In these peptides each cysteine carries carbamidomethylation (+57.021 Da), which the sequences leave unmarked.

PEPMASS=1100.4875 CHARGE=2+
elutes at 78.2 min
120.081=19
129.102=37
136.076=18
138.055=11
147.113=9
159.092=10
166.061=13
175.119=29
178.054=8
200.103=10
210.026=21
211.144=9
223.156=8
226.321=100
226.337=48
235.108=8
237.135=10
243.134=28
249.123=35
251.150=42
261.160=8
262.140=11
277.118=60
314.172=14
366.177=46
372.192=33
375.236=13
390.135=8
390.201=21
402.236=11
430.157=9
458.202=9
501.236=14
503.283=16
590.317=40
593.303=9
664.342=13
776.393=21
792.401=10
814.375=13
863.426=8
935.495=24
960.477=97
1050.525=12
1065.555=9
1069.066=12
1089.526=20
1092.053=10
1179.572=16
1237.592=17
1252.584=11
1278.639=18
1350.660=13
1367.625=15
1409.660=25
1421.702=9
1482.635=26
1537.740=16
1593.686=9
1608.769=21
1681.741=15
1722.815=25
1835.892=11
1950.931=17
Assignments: {"960.48": "y8", "277.12": "b2", "590.32": "y5", "129.10": "y1-18", "249.12": "a2", "372.19": "b3-18", "1482.64": "y12", "390.20": "b3", "776.39": "y6", "1089.53": "y9", "120.08": "imm(F)", "136.08": "imm(Y)", "503.28": "y4", "1681.74": "y14", "1367.63": "y11", "314.17": "int LEA", "501.24": "b4-18", "262.14": "y2", "1252.58": "y10", "159.09": "imm(W)", "1593.69": "y13-17", "430.16": "int AQDD", "147.11": "y1", "458.20": "int PSWS", "863.43": "y7"}
Proposed peptide: EFLEAQDDYEPSWSLQDK
How sure: very high
Theoretical neutral mass: 2198.9644 Da
Precursor mass error: -1.8 ppm
Share of listed intensity explained: 44%
Bonds covered: 14 of 17
Protein: ADP-ribosylation factor GTPase-activating protein 1 (Arfgap1, Q62848)
Taxon: Rattus norvegicus
Measured neutral mass: 2198.960 Da
Probably co-isolated: LHDINAQMVEDQGFLDSLR (2+, m/z 1101.04): y1 175.12, b2 251.15, b3 366.18, y3 375.24, b5 593.30, b6 664.34, b7 792.40, y8 935.50, y9 1050.53, y10 1179.57, y11 1278.64, y13 1537.74, y14 1608.77, y15 1722.82, y16 1835.89, y17 1950.93

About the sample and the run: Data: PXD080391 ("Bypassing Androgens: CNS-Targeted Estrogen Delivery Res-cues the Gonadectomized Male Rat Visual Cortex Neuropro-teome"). Biological source: Rattus norvegicus. The sample: strain: Brown Norway; material: visual cortex. The enzyme used for digestion was trypsin. Spectrometer: Orbitrap Exploris 480.